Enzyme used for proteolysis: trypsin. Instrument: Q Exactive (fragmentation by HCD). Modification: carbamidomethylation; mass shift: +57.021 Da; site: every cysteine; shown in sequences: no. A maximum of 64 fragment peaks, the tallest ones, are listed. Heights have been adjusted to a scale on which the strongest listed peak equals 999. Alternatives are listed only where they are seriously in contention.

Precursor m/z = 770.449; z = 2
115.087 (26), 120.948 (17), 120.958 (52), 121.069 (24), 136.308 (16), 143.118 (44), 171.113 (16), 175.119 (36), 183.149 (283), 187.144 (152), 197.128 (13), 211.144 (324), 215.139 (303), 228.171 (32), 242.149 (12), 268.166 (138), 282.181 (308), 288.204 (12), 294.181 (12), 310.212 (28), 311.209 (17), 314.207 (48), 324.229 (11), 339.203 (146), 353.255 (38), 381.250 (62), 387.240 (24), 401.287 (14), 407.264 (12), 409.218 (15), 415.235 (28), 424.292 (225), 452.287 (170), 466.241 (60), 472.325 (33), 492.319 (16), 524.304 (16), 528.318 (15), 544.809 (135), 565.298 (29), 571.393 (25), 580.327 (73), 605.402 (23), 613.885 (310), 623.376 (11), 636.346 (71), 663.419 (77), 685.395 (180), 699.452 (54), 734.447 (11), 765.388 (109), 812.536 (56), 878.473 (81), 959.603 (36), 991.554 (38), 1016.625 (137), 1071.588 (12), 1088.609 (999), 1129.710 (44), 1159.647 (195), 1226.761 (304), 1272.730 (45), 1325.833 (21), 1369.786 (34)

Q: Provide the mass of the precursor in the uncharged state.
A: It is 1538.883 Da, since (m/z − 1.00728) × 2 gives that value.

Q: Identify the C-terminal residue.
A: Arginine, symbol R.

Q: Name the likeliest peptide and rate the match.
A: GLPLAPLLEAVGSFR 0.99

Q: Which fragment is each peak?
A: 175.119 y1 +R | 409.218 y3 +SF | 466.241 y4 +G | 636.346 y6 +AV | 765.388 y7 +E | 878.473 y8 +L | 991.554 y9 +L | 1088.609 y10 +P | 544.809 y10^2+ | 1159.647 y11 +A | 580.327 y11^2+ | 1272.730 y12 +L | 1369.786 y13 +P | 685.395 y13^2+ | 171.113 b2 +GL | 268.166 b3 +P | 381.250 b4 +L | 452.287 b5 +A | 1071.588 y10-NH3 | 143.118 a2 | 353.255 a4 | 424.292 a5 | 183.149 int LP-CO | 211.144 int LP | 282.181 int PLA | 324.229 int LPL | 492.319 int PLAPL | 524.304 int PLLEA | 605.402 int PLAPLL | 623.376 int PLLEAV
Looks chimeric with: TIVPLGFLQVALLR [z=2] - 215.139 b2 | 288.204 y2 | 314.207 b3 | 401.287 y3 | 472.325 y4 | 571.393 y5 | 699.452 y6 | 812.536 y7 | 959.603 y8 | 1016.625 y9 | 1129.710 y10 | 1226.761 y11 | 1325.833 y12